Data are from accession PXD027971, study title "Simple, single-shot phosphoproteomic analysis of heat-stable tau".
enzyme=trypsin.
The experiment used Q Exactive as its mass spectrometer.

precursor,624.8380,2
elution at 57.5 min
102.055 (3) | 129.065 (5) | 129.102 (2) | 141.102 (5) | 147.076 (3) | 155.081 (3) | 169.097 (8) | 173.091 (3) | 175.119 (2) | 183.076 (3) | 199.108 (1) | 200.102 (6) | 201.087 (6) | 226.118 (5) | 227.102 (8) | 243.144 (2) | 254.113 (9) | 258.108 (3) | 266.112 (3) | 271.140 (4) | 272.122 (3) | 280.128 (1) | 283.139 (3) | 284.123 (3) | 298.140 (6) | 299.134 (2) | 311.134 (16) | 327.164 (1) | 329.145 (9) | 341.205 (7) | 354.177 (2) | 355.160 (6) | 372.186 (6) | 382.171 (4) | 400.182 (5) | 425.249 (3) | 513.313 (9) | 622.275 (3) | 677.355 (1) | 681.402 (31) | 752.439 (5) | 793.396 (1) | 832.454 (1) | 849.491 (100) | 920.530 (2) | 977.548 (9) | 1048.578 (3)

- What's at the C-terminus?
  Arginine, written R.

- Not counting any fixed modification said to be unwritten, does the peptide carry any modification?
  No, none to report.

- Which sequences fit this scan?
  * EAAGAPAPAPLAGR - almost certain, 99%

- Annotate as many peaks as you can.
  a1 102.055; int AG 129.065; int AP-CO 141.102; int AP 169.097; a2 173.091; y1 175.119; b2-H2O 183.076; int AAG 200.102; b2 201.087; int GAP 226.118; b3-H2O 254.113; int AAGA 271.140; b3 272.122; b4-H2O 311.134; b4 329.145; y7++ 341.205; a5 372.186; b5-H2O 382.171; b5 400.182; y9++ 425.249; y5 513.313; y7 681.402; y8 752.439; y9 849.491; y10 920.530; y11 977.548; y12 1048.578

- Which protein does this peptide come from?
  Zinc finger piccolo-type domain-containing protein (EGK_11633, G7MIM0, Macaca mulatta), residues 2337 to 2350 (shared; other genes: 1).

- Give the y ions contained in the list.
  y1, y5, y7, y8, y9, y10, y11 and y12.

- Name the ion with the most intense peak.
  Assignment for m/z 849.491: y9, i.e. the last 9 residues (PAPAPLAGR), charge 1+.